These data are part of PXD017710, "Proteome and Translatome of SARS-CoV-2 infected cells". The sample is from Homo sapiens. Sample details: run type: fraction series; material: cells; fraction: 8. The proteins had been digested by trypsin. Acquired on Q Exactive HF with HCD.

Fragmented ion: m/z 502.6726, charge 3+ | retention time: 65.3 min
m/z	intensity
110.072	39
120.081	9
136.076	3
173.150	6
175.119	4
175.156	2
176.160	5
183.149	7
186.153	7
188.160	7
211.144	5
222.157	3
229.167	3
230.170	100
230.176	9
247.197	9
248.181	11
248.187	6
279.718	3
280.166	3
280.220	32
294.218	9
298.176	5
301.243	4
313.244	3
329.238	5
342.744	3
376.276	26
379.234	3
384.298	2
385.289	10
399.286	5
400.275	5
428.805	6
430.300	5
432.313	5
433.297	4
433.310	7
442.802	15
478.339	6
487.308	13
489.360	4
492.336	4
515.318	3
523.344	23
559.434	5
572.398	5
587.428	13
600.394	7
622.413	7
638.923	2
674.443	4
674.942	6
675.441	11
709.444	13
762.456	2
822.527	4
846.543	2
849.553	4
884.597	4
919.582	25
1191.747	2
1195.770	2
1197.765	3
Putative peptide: (tmt)-K(tmt)PLSVFK(tmt), very strong
Formula: C64[13C]12H127N12[15N]3O15 | Calculated mass: 1504.9950 Da | Precursor mass error: +0.7 ppm | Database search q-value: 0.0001 | Protein match: Motile sperm domain-containing protein 2 (MOSPD2, Q8NHP6) | Species: Homo sapiens | Observed mass: 1504.996 Da
Fragment ions: 376.276 y1; 523.344 y2; 622.413 y3; 709.444 y4; 822.527 y5; 919.582 y6; 587.428 b1; 294.218 b1^2+; 342.744 b2^2+; 399.286 b3^2+; 884.597 b4; 442.802 b4^2+; 492.336 b5^2+; 559.434 a1; 280.166 internal-PLS-H2O; 298.176 internal-PLS; 120.081 Imm-F; 230.170 cleaved tag